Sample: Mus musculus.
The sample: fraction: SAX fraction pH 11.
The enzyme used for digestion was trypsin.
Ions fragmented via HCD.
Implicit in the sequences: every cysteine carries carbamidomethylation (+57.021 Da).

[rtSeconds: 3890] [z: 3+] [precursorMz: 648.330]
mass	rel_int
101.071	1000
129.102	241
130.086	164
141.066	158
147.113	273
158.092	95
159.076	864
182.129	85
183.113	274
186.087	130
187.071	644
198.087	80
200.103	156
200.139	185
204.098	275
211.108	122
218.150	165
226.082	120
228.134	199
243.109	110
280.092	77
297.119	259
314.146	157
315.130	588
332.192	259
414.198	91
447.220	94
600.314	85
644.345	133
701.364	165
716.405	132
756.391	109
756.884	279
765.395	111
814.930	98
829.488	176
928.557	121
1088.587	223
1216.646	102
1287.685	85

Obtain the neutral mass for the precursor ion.
Take the m/z, subtract 1.00728, multiply what remains by 3, and you get 1941.968 Da.

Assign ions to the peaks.
imm Q at 101.07 | y1-H2O at 129.10 | y1-NH3 at 130.09 | y1 at 147.11 | int(NA-CO) at 158.09 | a2 at 159.08 | int(NA) at 186.09 | b2 at 187.07 | int(AQ) at 200.10 | y2-H2O at 200.14 | y2 at 218.15 | int(QV) at 228.13 | int(QN) at 243.11 | b3-H2O at 297.12 | int(QNA) at 314.15 | b3 at 315.13 | y3 at 332.19 | b4 at 414.20 | y4 at 447.22 | y10-NH3^2+ at 600.31 | y11^2+ at 644.35 | y12^2+ at 701.36 | y6 at 716.41 | y13-H2O^2+ at 756.39 | y13-NH3^2+ at 756.88 | y13^2+ at 765.40 | y14^2+ at 814.93 | y7 at 829.49 | y8 at 928.56 | y9 at 1088.59 | y10 at 1216.65 | y11 at 1287.69

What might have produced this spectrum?
DAQVQNAQCVLRIDNAK
P(correct): 99%

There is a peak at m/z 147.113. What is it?
The peak at m/z 147.113 is assigned to y1, which represents the last residue (K), charge 1+.

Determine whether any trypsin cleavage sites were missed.
1 in total, after R12.

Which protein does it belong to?
Keratin, type I cytoskeletal 20 (Krt20, Q9D312), residues 140 to 156.

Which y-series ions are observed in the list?
y1, y2, y3, y4, y6, y7, y8, y9, y10, y11, y12, y13 and y14.